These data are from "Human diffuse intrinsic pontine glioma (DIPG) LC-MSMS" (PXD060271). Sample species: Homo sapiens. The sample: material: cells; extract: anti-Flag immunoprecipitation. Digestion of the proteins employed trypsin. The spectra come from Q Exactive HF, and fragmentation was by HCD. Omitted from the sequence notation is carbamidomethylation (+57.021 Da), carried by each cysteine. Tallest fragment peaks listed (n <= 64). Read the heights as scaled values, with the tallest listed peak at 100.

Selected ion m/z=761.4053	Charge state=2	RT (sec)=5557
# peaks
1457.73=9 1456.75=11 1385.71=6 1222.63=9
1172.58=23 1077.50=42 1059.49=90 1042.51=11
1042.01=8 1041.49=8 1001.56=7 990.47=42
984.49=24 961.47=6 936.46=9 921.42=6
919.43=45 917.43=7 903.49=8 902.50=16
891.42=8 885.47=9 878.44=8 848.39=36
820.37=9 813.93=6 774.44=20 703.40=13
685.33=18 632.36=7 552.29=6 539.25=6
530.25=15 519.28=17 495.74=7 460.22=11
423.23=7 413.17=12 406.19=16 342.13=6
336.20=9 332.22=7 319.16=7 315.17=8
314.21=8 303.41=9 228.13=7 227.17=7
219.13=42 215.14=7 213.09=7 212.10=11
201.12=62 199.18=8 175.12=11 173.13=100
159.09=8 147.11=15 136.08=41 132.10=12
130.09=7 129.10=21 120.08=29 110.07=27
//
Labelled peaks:
m/z 132.10: y1
m/z 219.13: y2
m/z 332.22: y3
m/z 336.20: b3
m/z 423.23: b4
m/z 685.33: b6
m/z 848.39: b7
m/z 919.43: b8
m/z 460.22: b8++
m/z 990.47: b9
m/z 495.74: b9++
m/z 1077.50: b10
m/z 539.25: b10++
m/z 201.12: y2-H2O
m/z 314.21: y3-H2O
m/z 552.29: b5-H2O
m/z 1059.49: b10-H2O
m/z 530.25: b10-H2O++
m/z 1172.58: b11-H2O
m/z 199.18: int(IL-CO)
m/z 227.17: int(IL)
m/z 110.07: immonium H
m/z 120.08: immonium F
m/z 136.08: immonium Y
Leading candidate: VVHSFDYAASILSL
Conf.: 99%
Chemical formula: C71H108N16O21
Calculated monoisotopic mass: 1520.7875 Da
Protein: U3 small nucleolar RNA-associated protein 15 homolog (UTP15, Q8TED0)
Protein's organism: Homo sapiens
Peptide ends: one end was not made by the enzyme
Residues whose order the peaks leave open: V1-H3, F5-D6